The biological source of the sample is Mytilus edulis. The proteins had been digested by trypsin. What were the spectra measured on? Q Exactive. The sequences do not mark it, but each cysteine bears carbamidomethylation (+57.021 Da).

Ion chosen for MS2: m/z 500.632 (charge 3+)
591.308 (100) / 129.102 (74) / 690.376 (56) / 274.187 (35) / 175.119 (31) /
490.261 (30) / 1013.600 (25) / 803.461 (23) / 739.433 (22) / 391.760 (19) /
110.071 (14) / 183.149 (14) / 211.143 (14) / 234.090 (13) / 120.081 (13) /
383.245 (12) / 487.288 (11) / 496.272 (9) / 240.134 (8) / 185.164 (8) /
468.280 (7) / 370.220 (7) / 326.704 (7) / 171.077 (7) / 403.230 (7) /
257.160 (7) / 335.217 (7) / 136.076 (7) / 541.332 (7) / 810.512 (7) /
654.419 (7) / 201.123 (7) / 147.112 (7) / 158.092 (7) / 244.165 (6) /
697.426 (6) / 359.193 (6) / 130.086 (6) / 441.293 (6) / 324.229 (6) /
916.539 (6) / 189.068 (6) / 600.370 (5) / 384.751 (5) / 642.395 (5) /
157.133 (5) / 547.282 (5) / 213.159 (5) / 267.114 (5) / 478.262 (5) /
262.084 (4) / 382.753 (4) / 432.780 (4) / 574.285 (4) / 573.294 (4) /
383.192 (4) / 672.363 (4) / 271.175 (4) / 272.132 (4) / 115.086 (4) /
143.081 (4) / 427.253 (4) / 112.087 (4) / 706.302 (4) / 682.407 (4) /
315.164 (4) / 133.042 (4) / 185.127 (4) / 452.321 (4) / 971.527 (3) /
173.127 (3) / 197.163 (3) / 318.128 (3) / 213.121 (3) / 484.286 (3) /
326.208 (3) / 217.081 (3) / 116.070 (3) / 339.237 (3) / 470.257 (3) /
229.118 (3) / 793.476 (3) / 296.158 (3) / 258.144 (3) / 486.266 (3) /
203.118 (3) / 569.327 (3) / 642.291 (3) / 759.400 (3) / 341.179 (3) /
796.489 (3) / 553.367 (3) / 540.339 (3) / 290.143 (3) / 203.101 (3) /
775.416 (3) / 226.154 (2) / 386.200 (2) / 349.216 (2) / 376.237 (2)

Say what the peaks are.
ion	m/z
y(5)+	591.31
y(6)+	690.38
y(2)+	274.19
y(1)+	175.12
y(4)+	490.26
y(9)+	1013.60
y(7)+	803.46
internal PL-CO	183.15
internal PL	211.14
b(4)+	487.29
internal EK-H2O	240.13
internal LV-CO	185.16
internal EKPL	468.28
y(3)+	403.23
y(2)-NH3+	257.16
b(7)+	810.51
internal VT	201.12
y(1)-NH3+	158.09
b(6)+	697.43
b(3)+	359.19
internal PLL	324.23
y(8)+	916.54
internal LV	213.16
y(5)-NH3+	574.29
y(5)-H2O+	573.29
y(6)-H2O+	672.36
R-NH3 immonium	112.09
internal KPLL	452.32
internal VT-CO	173.13
internal TSE	318.13
b(2)-NH3+	213.12
internal SE	217.08
internal KPL	339.24
b(4)-NH3+	470.26
internal EV	229.12
b(7)-NH3+	793.48
y(5)++	296.16
internal EK	258.14
b(3)-H2O+	341.18
internal KP	226.15
y(3)-NH3+	386.20
b(6)++	349.22

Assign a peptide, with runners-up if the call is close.
KTEKPLLVTSEVR
Est. probability: 99%

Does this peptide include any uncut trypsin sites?
1 altogether: after K1.

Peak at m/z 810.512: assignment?
You are looking at b(7)+ at m/z 810.512, which corresponds to the first 7 residues (KTEKPLL), charge 1+.

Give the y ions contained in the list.
y1, y2, y3, y4, y5, y6, y7, y8 and y9.